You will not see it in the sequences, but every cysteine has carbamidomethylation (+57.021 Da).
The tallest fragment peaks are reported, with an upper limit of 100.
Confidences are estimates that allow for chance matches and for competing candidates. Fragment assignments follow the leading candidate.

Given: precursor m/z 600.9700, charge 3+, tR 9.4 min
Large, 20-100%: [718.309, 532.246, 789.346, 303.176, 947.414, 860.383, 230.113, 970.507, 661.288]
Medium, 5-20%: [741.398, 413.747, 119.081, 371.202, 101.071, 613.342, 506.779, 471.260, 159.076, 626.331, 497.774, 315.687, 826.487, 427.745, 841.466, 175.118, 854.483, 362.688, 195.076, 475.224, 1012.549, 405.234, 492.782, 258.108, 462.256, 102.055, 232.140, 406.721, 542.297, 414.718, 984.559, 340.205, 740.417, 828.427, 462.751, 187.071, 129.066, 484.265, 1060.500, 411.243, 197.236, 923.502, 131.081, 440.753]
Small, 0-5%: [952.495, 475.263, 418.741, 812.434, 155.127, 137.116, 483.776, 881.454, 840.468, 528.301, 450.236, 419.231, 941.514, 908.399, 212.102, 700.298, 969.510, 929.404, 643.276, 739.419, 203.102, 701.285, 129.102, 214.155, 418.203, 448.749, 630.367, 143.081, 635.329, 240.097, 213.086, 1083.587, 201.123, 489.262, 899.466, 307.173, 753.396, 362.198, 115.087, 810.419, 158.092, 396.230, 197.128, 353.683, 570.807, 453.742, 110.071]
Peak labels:
ion	m/z
immonium Q	101.071
immonium E	102.055
int(AA-CO)	115.087
int(AG)	129.066
int(SA-CO)	131.081
int(AA)	143.081
y1-NH3+	158.092
int(SA)	159.076
y1+	175.118
int(GE)	187.071
int(LS)	201.123
int(SAA-H2O)	212.102
int(SAA)	230.113
y2+	232.140
int(EQ-H2O)	240.097
int(EQ)	258.108
y3+	303.176
b5++	307.173
b6-H2O++	362.198
b6-NH3++	362.688
b6++	371.202
b3-NH3+	396.230
y4+	418.203
b7-H2O++	418.741
b7-NH3++	419.231
b7++	427.745
b8-H2O++	462.256
b8-NH3++	462.751
b8++	471.260
y5+	475.224
b9-H2O++	497.774
b9++	506.779
y6+	532.246
b10++	542.297
b11++	570.807
b5+	613.342
b12++	635.329
y7-H2O+	643.276
y7+	661.288
y8-H2O+	700.298
y8-NH3+	701.285
y8+	718.309
b6+	741.398
y9+	789.346
a7+	826.487
b7+	854.483
y10+	860.383
b8-H2O+	923.502
y11-H2O+	929.404
b8+	941.514
y11+	947.414
a9+	984.559
b9+	1012.549
y12+	1060.500
b10+	1083.587
Best match: KRQAEQLSAAGEGGDAGR [99%]
Chemical formula: C71H121N27O28; Calculated monoisotopic mass: 1799.8874 Da; Mass error: +0.4 ppm; Share of listed intensity explained: 73%; Bond coverage: 13 of 17; From protein: RNA-binding protein PNO1 (PNO1, Q9NRX1); Location: 29-46; Protein's organism: Homo sapiens; Precursor neutral mass: 1799.888 Da; Order not shown by the fragments: K1-E5

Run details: Species of origin: Homo sapiens. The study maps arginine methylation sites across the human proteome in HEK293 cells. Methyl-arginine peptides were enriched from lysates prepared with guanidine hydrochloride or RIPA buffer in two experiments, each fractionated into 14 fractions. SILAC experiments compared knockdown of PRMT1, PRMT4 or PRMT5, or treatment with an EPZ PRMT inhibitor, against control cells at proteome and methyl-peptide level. Experimental condition: strain: HEK293; material: cells; extract: total proteome; method: SILAC labelling; fraction: 08. Protein digestion was performed with trypsin. Frag. method: HCD.